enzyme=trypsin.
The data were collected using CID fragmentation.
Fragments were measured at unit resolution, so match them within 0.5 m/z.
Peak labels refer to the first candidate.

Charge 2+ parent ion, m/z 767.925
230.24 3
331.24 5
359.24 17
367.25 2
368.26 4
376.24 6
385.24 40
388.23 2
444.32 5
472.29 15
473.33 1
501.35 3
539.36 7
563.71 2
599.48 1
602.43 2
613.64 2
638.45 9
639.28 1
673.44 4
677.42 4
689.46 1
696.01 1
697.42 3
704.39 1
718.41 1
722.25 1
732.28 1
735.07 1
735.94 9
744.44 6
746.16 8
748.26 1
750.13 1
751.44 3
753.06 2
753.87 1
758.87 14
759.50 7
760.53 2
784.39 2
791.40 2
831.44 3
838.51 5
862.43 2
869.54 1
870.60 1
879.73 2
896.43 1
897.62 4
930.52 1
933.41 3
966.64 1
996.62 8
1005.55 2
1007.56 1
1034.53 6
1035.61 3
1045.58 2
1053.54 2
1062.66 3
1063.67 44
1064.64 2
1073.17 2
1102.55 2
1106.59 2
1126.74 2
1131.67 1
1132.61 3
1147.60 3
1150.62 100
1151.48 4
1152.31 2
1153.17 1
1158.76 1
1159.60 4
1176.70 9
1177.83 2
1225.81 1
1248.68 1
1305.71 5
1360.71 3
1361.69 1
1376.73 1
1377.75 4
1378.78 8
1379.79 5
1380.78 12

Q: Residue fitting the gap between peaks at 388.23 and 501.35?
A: The distance between the peaks is 113.12, which fits the residue mass of leucine or isoleucine (L/I), 113.08.

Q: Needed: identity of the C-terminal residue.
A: It is arginine (R).

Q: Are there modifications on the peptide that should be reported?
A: Yes, the peptide has a TMT 6/10/11-plex tag on the N-terminus.

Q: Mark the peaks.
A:
m/z 385.24: y3+ +PLR
m/z 791.40: y7+
m/z 862.43: y8+ +A
m/z 933.41: y9+ +A
m/z 1034.53: y10+ +T
m/z 1147.60: y11+ +I
m/z 388.23: b2+ +[TMT6plex]-GT
m/z 501.35: b3+ +I
m/z 602.43: b4+ +T
m/z 673.44: b5+ +A
m/z 744.44: b6+ +A
m/z 831.44: b7+ +S
m/z 1150.62: b10+ +GFD
m/z 1360.71: b12+ +PL
m/z 368.26: y3-NH3+
m/z 1132.61: b10-H2O+
m/z 758.87: prec-H2O++
m/z 1151.48: b10+ iso1
m/z 1361.69: b12+ iso1

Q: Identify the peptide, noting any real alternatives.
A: [TMT6plex]-GTITAASGFDPLR [almost certain]